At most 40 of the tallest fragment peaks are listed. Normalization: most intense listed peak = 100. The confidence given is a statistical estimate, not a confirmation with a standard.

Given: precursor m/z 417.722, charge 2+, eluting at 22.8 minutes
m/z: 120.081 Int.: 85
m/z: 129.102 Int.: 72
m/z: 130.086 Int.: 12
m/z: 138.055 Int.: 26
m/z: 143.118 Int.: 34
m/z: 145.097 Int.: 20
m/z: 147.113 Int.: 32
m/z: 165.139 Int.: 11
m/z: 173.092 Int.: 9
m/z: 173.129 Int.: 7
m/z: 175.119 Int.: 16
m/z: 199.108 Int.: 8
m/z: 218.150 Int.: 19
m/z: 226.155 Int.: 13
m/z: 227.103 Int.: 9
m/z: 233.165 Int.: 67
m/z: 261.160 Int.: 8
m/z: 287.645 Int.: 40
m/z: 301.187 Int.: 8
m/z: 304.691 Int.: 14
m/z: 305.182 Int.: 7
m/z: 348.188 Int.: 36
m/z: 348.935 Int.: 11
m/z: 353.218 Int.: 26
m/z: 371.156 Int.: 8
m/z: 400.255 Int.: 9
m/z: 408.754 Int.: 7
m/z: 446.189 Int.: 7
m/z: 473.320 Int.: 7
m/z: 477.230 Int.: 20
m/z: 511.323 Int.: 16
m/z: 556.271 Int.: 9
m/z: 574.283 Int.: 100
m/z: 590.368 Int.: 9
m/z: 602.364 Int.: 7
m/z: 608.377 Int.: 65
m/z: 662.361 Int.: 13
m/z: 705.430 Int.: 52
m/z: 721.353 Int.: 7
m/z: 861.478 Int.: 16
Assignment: IFPEGSGK
Posterior probability: 99%
Mods: none
Formula: C38H59N9O12
Calculated monoisotopic mass: 833.4283 Da
Matched intensity: 55%
Cleavages seen: 5 of 7
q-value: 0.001
Observed mass: 833.429 Da
Fragment ions: {"imm(F)": 120.08, "y1-H2O": 129.10, "y1-NH3": 130.09, "y1": 147.11, "internal-PE-CO": 199.11, "internal-PE": 227.10, "a2": 233.17, "b2": 261.16, "y6²⁺": 287.65, "y4": 348.19, "internal-PEGS": 371.16, "y5": 477.23, "y6-H2O": 556.27, "y6": 574.28, "y7": 721.35}

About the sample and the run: The sample: organism: Arabidopsis thaliana; strain: Col-0; material: purified chloroplasts from rosette leaves; time: about 9 weeks after sowing; medium: potting mix, short day (10 h light); extract: PreOmics iST lysis, S-trap tryptic digest. Proteins were digested with trypsin. Data were collected with HCD fragmentation on Q Exactive HF.